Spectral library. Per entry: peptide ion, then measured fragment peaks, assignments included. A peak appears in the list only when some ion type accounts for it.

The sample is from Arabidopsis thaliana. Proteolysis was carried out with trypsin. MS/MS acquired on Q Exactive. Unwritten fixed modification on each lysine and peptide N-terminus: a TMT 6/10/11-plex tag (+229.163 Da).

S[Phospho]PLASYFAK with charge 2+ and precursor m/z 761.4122
120.081:0.133 <Imm-F>
136.076:0.144 <Imm-Y>
230.170:1.000 <cleaved tag>
282.182:0.042 <int PLA>
369.173:0.055 <a1>
376.276:0.423 <y1>
397.169:0.220 <b1>
447.313:0.143 <y2>
594.381:0.184 <y3>
844.477:0.191 <y5>
915.513:0.050 <y6>
1125.651:0.054 <y8>
Assignment confidence: high

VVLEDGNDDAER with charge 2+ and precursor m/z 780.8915
158.092:0.036 <y1-NH3>
175.119:0.306 <y1>
230.170:1.000 <cleaved tag>
287.135:0.035 <y2-NH3>
301.243:0.228 <a1>
329.239:0.317 <b1>
358.172:0.035 <y3-NH3>
375.199:0.251 <y3>
428.308:0.194 <b2>
490.227:0.158 <y4>
541.390:0.042 <b3>
670.434:0.037 <b4>
776.316:0.323 <y7>
785.462:0.096 <b5>
842.483:0.028 <b6>
1232.535:0.095 <y11>
Assignment confidence: high

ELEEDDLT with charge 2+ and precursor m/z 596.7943
120.066:0.087 <y1>
230.170:0.915 <cleaved tag>
331.218:0.171 <a1>
359.213:1.000 <b1>
472.297:0.621 <b2>
601.341:0.545 <b3>
730.380:0.194 <b4>
845.412:0.355 <b5>
960.434:0.868 <b6>
Assignment confidence: high